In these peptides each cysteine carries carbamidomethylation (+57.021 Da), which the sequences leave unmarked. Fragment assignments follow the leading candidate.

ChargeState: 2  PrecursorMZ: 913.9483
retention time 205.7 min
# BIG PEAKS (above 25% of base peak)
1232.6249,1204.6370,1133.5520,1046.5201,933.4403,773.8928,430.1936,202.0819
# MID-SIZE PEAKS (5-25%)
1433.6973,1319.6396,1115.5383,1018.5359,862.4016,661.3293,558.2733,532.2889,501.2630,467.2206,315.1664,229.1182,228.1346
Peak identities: b4 = 532.2889; b5 = 661.3293; b7 = 862.4016; b8 = 933.4403; b8^2 = 467.2206; b9 = 1046.5201; b10 = 1133.5520; b11 = 1232.6249; b12 = 1319.6396; b13 = 1433.6973; b14^2 = 773.8928; b10-H2O = 1115.5383; b10-H2O^2 = 558.2733; int SN = 202.0819; int NL = 228.1346; int LD = 229.1182; int SNL = 315.1664; int SNLD = 430.1936
Putative IDs:
1) RDFIESNALSVSNLDF (prob. 0.99)
Elemental formula: C80H123N21O28 | Calculated monoisotopic mass: 1825.8846 Da | Intensity explained: 90% | Protein match: DNA gyrase subunit B (gyrB, Q88RW6) | Measured neutral mass: 1825.882 Da | Order taken from the database: R1-I4, S6-N7, D15-F16

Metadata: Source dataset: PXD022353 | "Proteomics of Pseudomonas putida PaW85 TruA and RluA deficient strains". The sample comes from Pseudomonas putida KT2440. Enzymatic digestion was performed using trypsin. Data acquired on LTQ Orbitrap XL.